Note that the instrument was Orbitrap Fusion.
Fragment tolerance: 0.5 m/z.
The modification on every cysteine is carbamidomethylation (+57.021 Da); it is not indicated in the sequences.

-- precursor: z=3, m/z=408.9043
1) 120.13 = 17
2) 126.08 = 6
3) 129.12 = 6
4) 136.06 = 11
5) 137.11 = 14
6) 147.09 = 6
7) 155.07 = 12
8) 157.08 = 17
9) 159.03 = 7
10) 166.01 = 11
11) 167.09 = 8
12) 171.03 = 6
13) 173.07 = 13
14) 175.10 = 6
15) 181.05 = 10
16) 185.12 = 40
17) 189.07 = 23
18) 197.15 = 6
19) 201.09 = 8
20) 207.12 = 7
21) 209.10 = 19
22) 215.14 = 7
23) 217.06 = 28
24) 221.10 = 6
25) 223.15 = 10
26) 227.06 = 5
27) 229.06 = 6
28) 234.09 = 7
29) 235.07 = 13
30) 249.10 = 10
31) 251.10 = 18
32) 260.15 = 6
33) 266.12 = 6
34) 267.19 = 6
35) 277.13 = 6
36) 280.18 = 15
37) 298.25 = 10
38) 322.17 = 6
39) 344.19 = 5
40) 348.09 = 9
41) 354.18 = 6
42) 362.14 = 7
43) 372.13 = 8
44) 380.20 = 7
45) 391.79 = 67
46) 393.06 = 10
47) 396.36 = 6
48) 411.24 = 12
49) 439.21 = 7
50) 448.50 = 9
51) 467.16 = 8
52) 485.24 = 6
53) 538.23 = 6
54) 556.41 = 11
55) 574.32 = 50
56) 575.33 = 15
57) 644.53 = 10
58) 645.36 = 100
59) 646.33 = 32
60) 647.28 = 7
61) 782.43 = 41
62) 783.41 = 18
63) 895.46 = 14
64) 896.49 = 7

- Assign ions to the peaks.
  185.12: y(1), 298.25: y(2), 411.24: y(3), 574.32: y(4), 645.36: y(5), 782.43: y(6), 391.79: y(6)^2, 895.46: y(7), 448.50: y(7)^2, 556.41: y(9)^2, 201.09: b(2), 280.18: y(2)-H2O, 173.07: a(2), 136.06: imm Y, 575.33: y(4)+i, 646.33: y(5)+i, 783.41: y(6)+i, 896.49: y(7)+i

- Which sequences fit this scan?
  LSELHAYILR(+10.01)
Certainty: 99%

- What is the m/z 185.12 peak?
  mz=185.12; ion=y(1); description=the last residue (R), charge 1+

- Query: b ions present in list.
  b2.

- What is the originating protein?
  Hemoglobin subunit zeta (HBZ, P02008), residues 84 to 93.

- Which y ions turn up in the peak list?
  y1, y2, y3, y4, y5, y6, y7 and y9.